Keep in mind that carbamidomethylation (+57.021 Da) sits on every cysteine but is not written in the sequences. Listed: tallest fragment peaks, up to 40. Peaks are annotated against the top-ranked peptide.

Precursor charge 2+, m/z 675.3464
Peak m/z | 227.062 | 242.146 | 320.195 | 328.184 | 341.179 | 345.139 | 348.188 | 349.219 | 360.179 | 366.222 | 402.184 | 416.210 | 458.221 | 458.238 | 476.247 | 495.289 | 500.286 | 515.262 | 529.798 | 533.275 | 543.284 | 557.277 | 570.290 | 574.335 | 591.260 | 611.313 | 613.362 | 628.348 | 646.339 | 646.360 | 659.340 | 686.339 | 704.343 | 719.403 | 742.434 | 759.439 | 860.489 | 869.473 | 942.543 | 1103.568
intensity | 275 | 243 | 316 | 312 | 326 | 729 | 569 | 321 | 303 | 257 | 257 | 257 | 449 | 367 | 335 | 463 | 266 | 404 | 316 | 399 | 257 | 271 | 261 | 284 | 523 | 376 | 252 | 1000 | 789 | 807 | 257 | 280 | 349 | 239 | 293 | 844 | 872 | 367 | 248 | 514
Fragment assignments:
- 320.195: a3
- 345.139: internal TQD
- 348.188: b3
- 458.221: internal LTQD
- 458.238: b4-H2O
- 476.247: b4
- 515.262: b5-H2O
- 533.275: b5
- 591.260: y5
- 628.348: b6-H2O
- 646.360: b6
- 686.339: y6-H2O
- 704.343: y6
- 759.439: b7
- 860.489: b8
- 1103.568: b10
Call: SFLQGLLTQDVE
Conf.: almost certain, 99%
PTMs: none; Chemical formula: C60H96N14O21; Mass error: -6.8 ppm; Backbone bonds with an ion: 7 of 11; Source protein: Aminomethyltransferase family protein (CCNA_00389, A0A0H3C3H4); Position in protein: 24-35; Organism: Caulobacter vibrioides; Observed mass: 1348.678 Da; Termini: one end was not made by the enzyme; Residues whose order the peaks leave open: S1-L3, Q9-D10, V11-E12

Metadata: Sample: Caulobacter vibrioides NA1000. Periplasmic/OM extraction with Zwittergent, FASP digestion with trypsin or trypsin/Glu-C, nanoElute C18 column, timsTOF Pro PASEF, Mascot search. Experimental condition: strain: NA1000; medium: PYE. The enzyme used for digestion was trypsin. Which instrument? timsTOF Pro.